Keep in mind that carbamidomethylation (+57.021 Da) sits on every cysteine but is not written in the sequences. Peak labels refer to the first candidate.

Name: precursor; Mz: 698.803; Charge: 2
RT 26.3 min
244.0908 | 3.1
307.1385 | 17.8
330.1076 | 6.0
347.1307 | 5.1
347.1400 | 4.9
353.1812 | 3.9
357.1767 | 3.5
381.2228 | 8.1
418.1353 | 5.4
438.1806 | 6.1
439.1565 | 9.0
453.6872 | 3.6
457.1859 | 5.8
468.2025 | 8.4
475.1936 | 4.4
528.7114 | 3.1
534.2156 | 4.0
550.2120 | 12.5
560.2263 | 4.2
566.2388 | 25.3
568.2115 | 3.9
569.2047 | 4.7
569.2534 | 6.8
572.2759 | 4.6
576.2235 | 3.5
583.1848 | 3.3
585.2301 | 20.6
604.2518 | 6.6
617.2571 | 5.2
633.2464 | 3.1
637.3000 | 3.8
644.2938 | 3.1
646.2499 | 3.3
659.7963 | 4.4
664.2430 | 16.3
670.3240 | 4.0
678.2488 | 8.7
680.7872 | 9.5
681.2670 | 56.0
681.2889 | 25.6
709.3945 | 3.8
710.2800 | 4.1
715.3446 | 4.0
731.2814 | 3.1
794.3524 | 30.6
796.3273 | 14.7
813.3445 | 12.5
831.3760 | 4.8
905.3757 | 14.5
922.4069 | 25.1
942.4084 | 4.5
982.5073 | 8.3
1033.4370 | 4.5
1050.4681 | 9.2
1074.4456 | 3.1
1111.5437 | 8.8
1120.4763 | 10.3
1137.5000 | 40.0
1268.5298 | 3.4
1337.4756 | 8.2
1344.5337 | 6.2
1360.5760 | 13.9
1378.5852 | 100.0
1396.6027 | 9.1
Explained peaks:
  307.1385 y2
  438.1806 y3
  566.2388 y4
  681.2670 y5
  794.3524 y6
  922.4069 y7
  1050.4681 y8
  1137.5000 y9
  569.2534 y9 2+
  1268.5298 y10
  347.1400 b3
  475.1936 b4
  831.3760 b7
  664.2430 y5-NH3
  905.3757 y7-NH3
  1033.4370 y8-NH3
  1120.4763 y9-NH3
  330.1076 b3-NH3
  457.1859 b4-H2O
  813.3445 b7-H2O
  942.4084 b8-NH3
  1396.6027 prec
  244.0908 int DQ
  357.1767 int QLD
Match: QMSQQLDQMCK
P(correct): 0.99
Also possible: n/a
Mods: only the fixed ones | Theoretical neutral mass: 1395.5945 Da | Intensity explained: 47%

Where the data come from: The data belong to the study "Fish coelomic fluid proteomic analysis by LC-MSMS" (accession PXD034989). The peptides result from digestion with trypsin. Spectra from timsTOF Pro.